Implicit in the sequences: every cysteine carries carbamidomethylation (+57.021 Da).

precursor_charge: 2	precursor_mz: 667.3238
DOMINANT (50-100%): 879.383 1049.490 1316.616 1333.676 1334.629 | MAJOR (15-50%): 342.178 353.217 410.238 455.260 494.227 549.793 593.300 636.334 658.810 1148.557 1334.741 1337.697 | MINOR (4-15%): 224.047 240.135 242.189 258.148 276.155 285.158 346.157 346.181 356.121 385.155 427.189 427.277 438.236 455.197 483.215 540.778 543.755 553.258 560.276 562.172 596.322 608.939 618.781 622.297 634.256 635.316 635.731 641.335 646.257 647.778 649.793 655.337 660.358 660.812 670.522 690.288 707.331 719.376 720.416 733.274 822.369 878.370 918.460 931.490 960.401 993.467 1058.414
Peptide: GQVGIGDNVSMEK [99%]
Modifications: none; Intensity explained: 34%; Bond coverage: 9 of 12; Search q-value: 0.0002; Organism: Akkermansia muciniphila; Peptide ends: one end was not made by the enzyme; Order not shown by the fragments: G1-Q2, S10-M11, E12-K13
Ions assigned: 258.148 is y2-H2O, 276.155 is y2, 285.158 is b3, 342.178 is b4, 438.236 is b5-NH3, 455.260 is b5, 494.227 is y4, 593.300 is y5, 658.810 is p-NH3 2+, 707.331 is y6, 822.369 is y7, 879.383 is y8, 1049.490 is y10, 1148.557 is y11

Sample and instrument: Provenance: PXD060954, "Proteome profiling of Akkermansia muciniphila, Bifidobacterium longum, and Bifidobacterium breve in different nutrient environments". Sampled organism(s): Akkermansia muciniphila ATCC BAA-835. Sample details: strain: ATCC BAA-835; treatment: monoculture; medium: BHI base medium; material: cell pellet; time: 24 h. Digested with trypsin. Instrument | timsTOF Pro.